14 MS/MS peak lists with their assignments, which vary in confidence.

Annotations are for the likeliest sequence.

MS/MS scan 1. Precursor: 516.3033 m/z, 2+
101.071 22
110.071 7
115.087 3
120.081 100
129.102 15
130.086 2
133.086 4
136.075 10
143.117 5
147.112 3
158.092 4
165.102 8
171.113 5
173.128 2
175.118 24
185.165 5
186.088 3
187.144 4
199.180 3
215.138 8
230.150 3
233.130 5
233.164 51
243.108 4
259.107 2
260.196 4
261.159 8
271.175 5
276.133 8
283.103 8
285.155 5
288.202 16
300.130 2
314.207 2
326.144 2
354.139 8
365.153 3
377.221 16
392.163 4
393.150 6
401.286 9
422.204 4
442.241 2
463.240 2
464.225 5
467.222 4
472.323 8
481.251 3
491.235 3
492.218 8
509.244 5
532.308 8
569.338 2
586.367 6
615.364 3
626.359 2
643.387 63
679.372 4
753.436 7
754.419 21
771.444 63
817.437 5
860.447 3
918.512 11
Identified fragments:
y_1: 175.12
y_2: 288.20
y_3: 401.29
y_4: 472.32
y_5: 586.37
y_6: 643.39
y_7: 771.44
y_8: 918.51
b_2: 261.16
y_1-NH3: 158.09
y_2-NH3: 271.18
y_5-NH3: 569.34
y_6-NH3: 626.36
y_7-NH3: 754.42
a_2: 233.16
int. QG: 186.09
int. GNA: 243.11
int. FQ: 276.13
int. QGN: 300.13
imm(Q): 101.07
imm(F): 120.08
Match: LFQGNALLR
Match confidence: 0.99

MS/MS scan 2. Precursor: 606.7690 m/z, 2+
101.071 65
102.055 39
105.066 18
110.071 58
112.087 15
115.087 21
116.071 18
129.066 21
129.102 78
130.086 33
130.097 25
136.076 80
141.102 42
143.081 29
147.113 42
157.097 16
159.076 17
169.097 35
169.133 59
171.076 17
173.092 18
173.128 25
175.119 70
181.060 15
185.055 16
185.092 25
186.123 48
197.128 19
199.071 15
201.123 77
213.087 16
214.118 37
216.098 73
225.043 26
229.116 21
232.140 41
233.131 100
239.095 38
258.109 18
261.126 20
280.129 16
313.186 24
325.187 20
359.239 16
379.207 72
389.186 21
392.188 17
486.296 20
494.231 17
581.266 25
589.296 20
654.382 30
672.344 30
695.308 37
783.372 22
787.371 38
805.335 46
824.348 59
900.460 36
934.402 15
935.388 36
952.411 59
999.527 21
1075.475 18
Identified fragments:
y_1: 175.12
y_2: 232.14
y_3: 379.21
y_4: 494.23
y_5: 581.27
y_6: 695.31
y_7: 824.35
y_8: 952.41
b_2: 261.13
b_3: 389.19
y_8-H2O: 934.40
y_8-NH3: 935.39
b_2-CH4SO: 197.13
b_3-CH4SO: 325.19
a_2: 233.13
imm(Q): 101.07
imm(E): 102.06
imm(R-NH3): 112.09
Match: M[+15.9949]LQENSDFGR
Match confidence: 0.99

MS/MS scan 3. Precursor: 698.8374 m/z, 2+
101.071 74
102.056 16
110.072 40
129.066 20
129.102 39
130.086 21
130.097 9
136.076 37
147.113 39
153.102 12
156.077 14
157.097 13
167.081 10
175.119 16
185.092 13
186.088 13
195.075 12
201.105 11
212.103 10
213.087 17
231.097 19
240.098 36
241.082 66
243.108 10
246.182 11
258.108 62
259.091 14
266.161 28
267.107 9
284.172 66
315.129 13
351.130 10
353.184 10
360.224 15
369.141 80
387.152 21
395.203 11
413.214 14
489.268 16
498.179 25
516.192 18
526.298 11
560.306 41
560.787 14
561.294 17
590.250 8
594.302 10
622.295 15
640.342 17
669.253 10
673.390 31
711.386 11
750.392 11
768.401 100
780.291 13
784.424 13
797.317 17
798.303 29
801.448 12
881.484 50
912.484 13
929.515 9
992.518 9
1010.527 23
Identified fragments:
y_1: 147.11
y_2: 284.17
y_3: 413.21
y_4: 526.30
y_5: 640.34
y_7: 768.40
y_8: 881.48
y_9: 1010.53
b_2: 259.09
b_3: 387.15
b_4: 516.19
y_1-H2O: 129.10
y_1-NH3: 130.09
y_2-H2O: 266.16
y_3-H2O: 395.20
y_7-H2O: 750.39
y_9-H2O: 992.52
y_10-H2O^2+: 560.79
b_2-H2O: 241.08
b_3-H2O: 369.14
b_4-H2O: 498.18
a_1: 102.06
a_2: 231.10
int. GA: 129.07
int. AN: 186.09
int. EQ-H2O: 240.10
int. GAN: 243.11
int. EQ: 258.11
int. EH: 267.11
imm(Q): 101.07
imm(H): 110.07
y_10-H2O^2+ isotope: 561.29
Match: EEQEIGANLEHK
Match confidence: 0.99

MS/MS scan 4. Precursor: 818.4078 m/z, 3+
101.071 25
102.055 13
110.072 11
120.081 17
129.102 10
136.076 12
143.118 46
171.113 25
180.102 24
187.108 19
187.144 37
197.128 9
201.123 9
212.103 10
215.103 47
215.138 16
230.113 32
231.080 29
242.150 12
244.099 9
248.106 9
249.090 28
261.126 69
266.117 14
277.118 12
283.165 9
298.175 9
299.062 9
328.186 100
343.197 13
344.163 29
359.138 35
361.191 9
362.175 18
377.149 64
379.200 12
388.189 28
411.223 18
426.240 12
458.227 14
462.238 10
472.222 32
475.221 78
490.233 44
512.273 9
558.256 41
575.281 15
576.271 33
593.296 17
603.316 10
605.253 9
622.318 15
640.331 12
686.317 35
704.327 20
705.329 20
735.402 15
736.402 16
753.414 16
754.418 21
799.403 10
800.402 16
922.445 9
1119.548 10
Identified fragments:
y_10: 1119.55
y_22^3+: 799.40
b_2: 171.11
b_5: 458.23
y_1-H2O: 129.10
a_2: 143.12
imm(Q): 101.07
imm(E): 102.06
imm(H): 110.07
Match: GLESAQANLHAEIDSLQDTLAEK
Match confidence: 0.60

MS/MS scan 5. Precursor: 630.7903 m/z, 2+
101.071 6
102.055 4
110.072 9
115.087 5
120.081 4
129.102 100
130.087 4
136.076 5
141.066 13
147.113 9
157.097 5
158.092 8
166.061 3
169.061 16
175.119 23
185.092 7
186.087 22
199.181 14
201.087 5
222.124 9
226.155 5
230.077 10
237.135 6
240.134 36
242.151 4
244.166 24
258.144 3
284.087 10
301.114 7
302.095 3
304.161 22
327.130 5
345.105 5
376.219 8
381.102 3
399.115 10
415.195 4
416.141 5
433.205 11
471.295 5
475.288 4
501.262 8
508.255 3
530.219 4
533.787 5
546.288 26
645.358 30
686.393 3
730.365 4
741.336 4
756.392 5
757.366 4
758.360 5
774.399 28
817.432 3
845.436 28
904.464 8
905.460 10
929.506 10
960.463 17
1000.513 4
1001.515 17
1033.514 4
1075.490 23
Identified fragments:
y_1: 175.12
y_2: 304.16
y_3: 433.21
y_4: 546.29
y_5: 645.36
y_6: 774.40
y_7: 845.44
y_8: 960.46
y_9: 1075.49
b_2: 186.09
b_3: 301.11
b_4: 416.14
y_3-H2O: 415.20
y_6-H2O: 756.39
y_6-NH3: 757.37
b_2-NH3: 169.06
b_3-NH3: 284.09
b_4-NH3: 399.12
a_2: 158.09
int. AE: 201.09
int. ND: 230.08
int. DDA: 302.10
int. NDD: 345.11
imm(E): 102.06
Match: ANDDAEVLEER
Match confidence: 0.99

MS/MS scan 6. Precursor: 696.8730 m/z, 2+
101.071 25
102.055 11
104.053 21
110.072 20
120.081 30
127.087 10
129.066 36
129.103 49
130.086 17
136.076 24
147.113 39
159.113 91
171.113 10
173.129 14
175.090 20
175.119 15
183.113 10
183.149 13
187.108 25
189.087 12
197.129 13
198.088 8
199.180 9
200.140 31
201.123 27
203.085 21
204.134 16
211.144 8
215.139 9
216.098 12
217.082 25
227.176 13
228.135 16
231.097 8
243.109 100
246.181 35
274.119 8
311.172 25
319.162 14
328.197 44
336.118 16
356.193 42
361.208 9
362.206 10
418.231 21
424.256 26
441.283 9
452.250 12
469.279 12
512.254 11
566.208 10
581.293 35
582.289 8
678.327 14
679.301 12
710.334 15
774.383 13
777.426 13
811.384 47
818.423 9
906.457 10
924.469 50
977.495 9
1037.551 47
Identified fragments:
y_1: 147.11
y_2: 246.18
y_3: 361.21
y_4: 418.23
y_5: 581.29
y_6: 710.33
y_7: 811.38
y_8: 924.47
y_9: 1037.55
b_2: 129.07
b_3: 243.11
b_4: 356.19
b_5: 469.28
y_1-H2O: 129.10
y_1-NH3: 130.09
y_8-H2O: 906.46
b_5-NH3: 452.25
a_2: 101.07
a_4: 328.20
a_5: 441.28
int. LT-H2O: 197.13
int. IL-CO: 199.18
int. NI-CO: 200.14
int. LT: 215.14
int. IL: 227.18
int. NI: 228.14
int. TE: 231.10
int. YGD: 336.12
imm(E): 102.06
imm(Y): 136.08
Match: GANILLTEYGDVK
Match confidence: 0.99

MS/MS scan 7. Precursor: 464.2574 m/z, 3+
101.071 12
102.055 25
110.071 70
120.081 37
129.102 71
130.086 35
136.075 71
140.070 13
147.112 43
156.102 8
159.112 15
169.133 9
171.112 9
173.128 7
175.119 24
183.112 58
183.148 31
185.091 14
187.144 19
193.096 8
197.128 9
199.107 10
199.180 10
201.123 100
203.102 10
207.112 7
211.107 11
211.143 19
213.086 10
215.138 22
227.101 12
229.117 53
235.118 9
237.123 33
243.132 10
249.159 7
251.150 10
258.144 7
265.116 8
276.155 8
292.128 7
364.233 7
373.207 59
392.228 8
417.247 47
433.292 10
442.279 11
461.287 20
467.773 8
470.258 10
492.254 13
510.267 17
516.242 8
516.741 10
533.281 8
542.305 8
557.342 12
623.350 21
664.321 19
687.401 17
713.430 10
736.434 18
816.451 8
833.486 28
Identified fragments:
y_1: 147.11
y_2: 276.16
y_3: 373.21
y_4: 510.27
y_5: 623.35
y_6: 736.43
y_7: 833.49
y_7^2+: 417.25
y_8^2+: 467.77
b_2: 229.12
y_1-H2O: 129.10
y_1-NH3: 130.09
y_2-H2O: 258.14
y_4-H2O: 492.25
b_2-H2O: 211.11
a_1: 102.06
a_2: 201.12
int. TP-CO: 171.11
int. PL-CO: 183.15
int. TP: 199.11
int. PL: 211.14
int. PE: 227.10
int. HP: 235.12
int. LH: 251.15
int. LLH: 364.23
int. PLLH: 461.29
imm(H): 110.07
Match: EVVETPLLHPEK
Match confidence: 0.99

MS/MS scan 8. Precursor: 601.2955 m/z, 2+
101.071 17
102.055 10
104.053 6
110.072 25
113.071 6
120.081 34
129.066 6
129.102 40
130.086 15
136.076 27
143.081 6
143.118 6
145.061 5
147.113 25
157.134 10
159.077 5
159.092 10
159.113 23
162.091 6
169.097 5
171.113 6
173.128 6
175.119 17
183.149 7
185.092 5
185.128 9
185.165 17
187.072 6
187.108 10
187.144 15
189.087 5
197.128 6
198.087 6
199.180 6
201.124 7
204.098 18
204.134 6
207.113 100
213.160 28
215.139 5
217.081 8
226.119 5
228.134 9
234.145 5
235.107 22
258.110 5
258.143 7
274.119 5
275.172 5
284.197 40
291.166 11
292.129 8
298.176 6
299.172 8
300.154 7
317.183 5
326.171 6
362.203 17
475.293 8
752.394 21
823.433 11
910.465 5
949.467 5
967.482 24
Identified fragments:
y_1: 147.11
y_2: 234.15
y_3: 291.17
y_4: 362.20
y_8: 752.39
y_9: 823.43
y_10: 910.47
y_11: 967.48
b_2: 235.11
b_3: 292.13
y_1-H2O: 129.10
y_1-NH3: 130.09
y_11-H2O: 949.47
b_3-H2O: 274.12
a_2: 207.11
int. AG-CO: 101.07
int. AG: 129.07
int. GS: 145.06
int. LA-CO: 157.13
int. SA: 159.08
int. LA: 185.13
imm(F): 120.08
imm(Y): 136.08
Match: SFGSAGGYLAGSK
Match confidence: 0.99

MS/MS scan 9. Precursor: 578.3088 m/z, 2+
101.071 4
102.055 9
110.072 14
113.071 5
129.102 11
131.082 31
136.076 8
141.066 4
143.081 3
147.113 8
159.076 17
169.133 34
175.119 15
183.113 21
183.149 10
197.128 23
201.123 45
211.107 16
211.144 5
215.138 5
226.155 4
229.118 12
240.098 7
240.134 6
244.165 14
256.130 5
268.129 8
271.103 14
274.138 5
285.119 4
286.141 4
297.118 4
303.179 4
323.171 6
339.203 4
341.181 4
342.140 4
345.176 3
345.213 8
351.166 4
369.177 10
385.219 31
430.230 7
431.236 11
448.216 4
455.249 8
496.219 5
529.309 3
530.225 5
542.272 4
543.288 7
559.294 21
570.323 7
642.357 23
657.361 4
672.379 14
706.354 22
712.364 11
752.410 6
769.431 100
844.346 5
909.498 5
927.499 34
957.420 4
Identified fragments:
y_1: 175.12
y_2: 303.18
y_3: 431.24
y_4: 559.29
y_5: 672.38
y_6: 769.43
y_6^2+: 385.22
y_8: 927.50
b_2: 229.12
b_3: 286.14
y_4-NH3: 542.27
y_6-NH3: 752.41
y_8-H2O^2+: 455.25
b_2-H2O: 211.11
b_3-H2O: 268.13
b_4-H2O: 369.18
a_1: 102.06
a_2: 201.12
int. GT-CO: 131.08
int. GT-H2O: 141.07
int. GT: 159.08
int. PL-CO: 183.15
int. PL: 211.14
int. GTP: 256.13
int. PLQ: 339.20
imm(Q): 101.07
Match: EVGTPLQQQR
Match confidence: 0.99

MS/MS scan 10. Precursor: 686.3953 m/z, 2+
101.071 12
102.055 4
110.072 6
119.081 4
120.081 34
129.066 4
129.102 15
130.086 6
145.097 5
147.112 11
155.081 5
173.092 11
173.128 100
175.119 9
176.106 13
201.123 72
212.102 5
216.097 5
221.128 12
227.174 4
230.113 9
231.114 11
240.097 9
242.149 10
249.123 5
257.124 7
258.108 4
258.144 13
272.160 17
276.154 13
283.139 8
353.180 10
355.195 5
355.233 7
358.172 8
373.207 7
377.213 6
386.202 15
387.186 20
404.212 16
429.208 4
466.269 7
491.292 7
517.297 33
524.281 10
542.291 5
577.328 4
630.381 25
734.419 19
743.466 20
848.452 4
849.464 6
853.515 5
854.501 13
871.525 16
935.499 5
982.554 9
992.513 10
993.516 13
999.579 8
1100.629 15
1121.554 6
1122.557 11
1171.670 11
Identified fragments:
y_1: 147.11
y_2: 276.15
y_3: 404.21
y_4: 517.30
y_5: 630.38
y_6: 743.47
y_7: 871.53
y_8: 999.58
y_9: 1100.63
y_10: 1171.67
b_2: 201.12
b_3: 272.16
b_4: 373.21
y_1-H2O: 129.10
y_1-NH3: 130.09
y_2-H2O: 258.14
y_3-H2O: 386.20
y_3-NH3: 387.19
y_7-H2O: 853.52
y_7-NH3: 854.50
y_8-NH3: 982.55
y_8-H2O^2+: 491.29
y_10-H2O^2+: 577.33
b_4-H2O: 355.20
a_2: 173.13
int. AT-CO: 145.10
int. AT-H2O: 155.08
int. AT: 173.09
int. TQ-H2O: 212.10
int. LL: 227.17
int. TQ: 230.11
int. QE-H2O: 240.10
int. QL: 242.15
int. QQ: 257.12
int. QE: 258.11
int. QLL: 355.23
int. TQQ: 358.17
int. ATQQ: 429.21
imm(Q): 101.07
imm(E): 102.06
Match: SLATQQLLLQEK
Match confidence: 0.99

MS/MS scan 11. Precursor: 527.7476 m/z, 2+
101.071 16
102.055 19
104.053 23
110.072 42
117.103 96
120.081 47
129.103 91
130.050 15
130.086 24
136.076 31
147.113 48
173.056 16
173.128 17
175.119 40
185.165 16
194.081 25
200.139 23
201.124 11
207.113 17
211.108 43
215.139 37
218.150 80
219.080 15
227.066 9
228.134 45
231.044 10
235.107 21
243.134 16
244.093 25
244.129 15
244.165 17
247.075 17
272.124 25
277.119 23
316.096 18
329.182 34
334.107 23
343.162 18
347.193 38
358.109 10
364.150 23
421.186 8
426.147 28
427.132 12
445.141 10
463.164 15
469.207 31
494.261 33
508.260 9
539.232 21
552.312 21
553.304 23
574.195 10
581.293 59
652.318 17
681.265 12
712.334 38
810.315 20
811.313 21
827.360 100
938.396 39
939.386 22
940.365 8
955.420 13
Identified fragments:
y_1: 147.11
y_2: 218.15
y_3: 347.19
y_4: 494.26
y_5: 581.29
y_6: 712.33
y_7: 827.36
y_8: 955.42
b_2: 228.13
b_3: 343.16
y_1-H2O: 129.10
y_1-NH3: 130.09
y_2-NH3: 201.12
y_3-H2O: 329.18
y_8-NH3: 938.40
y_8-H2O^2+: 469.21
b_2-NH3: 211.11
a_2: 200.14
int. SF-CO: 207.11
int. MS: 219.08
int. SF: 235.11
int. QD: 244.09
int. DM: 247.08
int. FE: 277.12
int. DMS-H2O: 316.10
int. DMS: 334.11
int. SFE: 364.15
imm(Q): 101.07
imm(E): 102.06
imm(M): 104.05
imm(F): 120.08
Match: VQDMSFEAK
Match confidence: 0.99

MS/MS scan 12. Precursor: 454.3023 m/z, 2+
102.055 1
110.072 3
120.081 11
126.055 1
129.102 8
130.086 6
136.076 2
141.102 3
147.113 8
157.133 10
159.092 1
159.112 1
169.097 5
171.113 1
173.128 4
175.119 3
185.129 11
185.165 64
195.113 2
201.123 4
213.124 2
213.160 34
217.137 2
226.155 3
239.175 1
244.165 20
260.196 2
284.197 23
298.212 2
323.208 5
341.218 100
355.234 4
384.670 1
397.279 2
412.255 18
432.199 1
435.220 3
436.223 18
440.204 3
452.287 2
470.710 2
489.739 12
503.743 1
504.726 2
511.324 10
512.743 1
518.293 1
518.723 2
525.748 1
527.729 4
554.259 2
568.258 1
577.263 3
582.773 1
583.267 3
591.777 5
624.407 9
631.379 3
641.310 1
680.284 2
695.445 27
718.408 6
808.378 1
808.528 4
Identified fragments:
y_1: 147.11
y_2: 244.17
y_3: 341.22
y_4: 412.26
y_5: 511.32
y_6: 624.41
y_7: 695.45
y_8: 808.53
b_2: 213.16
b_3: 284.20
b_4: 397.28
y_1-H2O: 129.10
y_1-NH3: 130.09
y_2-H2O: 226.16
y_3-H2O: 323.21
a_2: 185.17
int. AP-CO: 141.10
int. LA-CO: 157.13
int. AP: 169.10
int. VA: 171.11
int. LA: 185.13
int. PP: 195.11
int. LAI: 298.21
int. AIVA: 355.23
Match: VLAIVAPPK
Match confidence: 0.99

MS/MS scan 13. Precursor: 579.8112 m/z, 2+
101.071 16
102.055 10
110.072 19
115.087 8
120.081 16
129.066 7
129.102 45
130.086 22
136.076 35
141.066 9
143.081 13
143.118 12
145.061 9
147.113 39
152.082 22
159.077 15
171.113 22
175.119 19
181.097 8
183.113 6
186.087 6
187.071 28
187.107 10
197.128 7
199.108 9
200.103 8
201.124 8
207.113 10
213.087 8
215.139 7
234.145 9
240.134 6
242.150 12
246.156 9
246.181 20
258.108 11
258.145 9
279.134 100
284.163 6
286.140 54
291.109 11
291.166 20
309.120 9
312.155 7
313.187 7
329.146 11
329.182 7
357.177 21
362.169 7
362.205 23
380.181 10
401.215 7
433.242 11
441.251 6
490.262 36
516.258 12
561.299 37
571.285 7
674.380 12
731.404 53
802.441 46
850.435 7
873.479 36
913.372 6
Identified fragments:
y_1: 147.11
y_2: 234.15
y_3: 291.17
y_4: 362.21
y_5: 433.24
y_6: 490.26
y_7: 561.30
y_8: 674.38
y_9: 731.40
y_10: 802.44
y_11: 873.48
b_2: 187.07
b_3: 286.14
b_4: 357.18
y_1-H2O: 129.10
y_1-NH3: 130.09
y_8-NH3^2+: 329.18
b_11-H2O: 850.44
a_2: 159.08
a_3: 258.15
int. AG-CO: 101.07
int. AA-CO: 115.09
int. AG: 129.07
int. AA: 143.08
int. VA-CO: 143.12
int. GS: 145.06
int. VA: 171.11
int. AAG: 200.10
int. VAA: 242.15
int. AAGL: 313.19
Match: ADVAAGLAGAAGSK
Match confidence: 0.99

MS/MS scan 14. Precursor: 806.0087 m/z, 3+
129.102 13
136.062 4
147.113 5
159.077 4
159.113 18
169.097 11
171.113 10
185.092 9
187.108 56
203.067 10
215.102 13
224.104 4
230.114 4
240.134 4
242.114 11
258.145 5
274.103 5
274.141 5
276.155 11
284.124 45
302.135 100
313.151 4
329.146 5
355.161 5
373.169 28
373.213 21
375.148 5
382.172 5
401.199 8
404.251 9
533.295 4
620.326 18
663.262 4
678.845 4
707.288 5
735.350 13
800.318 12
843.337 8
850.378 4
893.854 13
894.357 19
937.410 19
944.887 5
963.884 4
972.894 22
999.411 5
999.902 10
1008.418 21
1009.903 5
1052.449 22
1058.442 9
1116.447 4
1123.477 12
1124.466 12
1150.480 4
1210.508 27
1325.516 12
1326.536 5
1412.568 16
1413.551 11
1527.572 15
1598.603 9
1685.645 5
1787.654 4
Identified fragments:
y_1: 147.11
y_2: 276.16
y_3: 404.25
y_4: 533.30
y_5: 620.33
y_6: 735.35
y_7: 850.38
y_8: 937.41
y_9: 1052.45
y_10: 1123.48
y_11: 1210.51
y_13: 1412.57
y_16: 1685.65
y_16^2+: 843.34
y_17^2+: 893.85
y_19^2+: 972.89
y_20^2+: 1008.42
b_2: 187.11
b_3: 302.14
b_4: 401.20
y_1-H2O: 129.10
y_2-H2O: 258.15
y_19-H2O^2+: 963.88
y_20-H2O^2+: 999.41
y_20-NH3^2+: 999.90
b_2-H2O: 169.10
b_3-H2O: 284.12
a_2: 159.11
a_3: 274.14
int. GT: 159.08
int. VA: 171.11
int. SD: 203.07
int. DV: 215.10
int. AGT: 230.11
int. SAD: 274.10
int. SDVA: 373.17
int. TSAD: 375.15
y_17^2+ isotope: 894.36
Match: VSDVAGTTSADSDSADSDDSEKEK
Match confidence: 0.99

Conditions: The sample material stems from Drosophila melanogaster. Protease: trypsin. Setup: Q Exactive, HCD.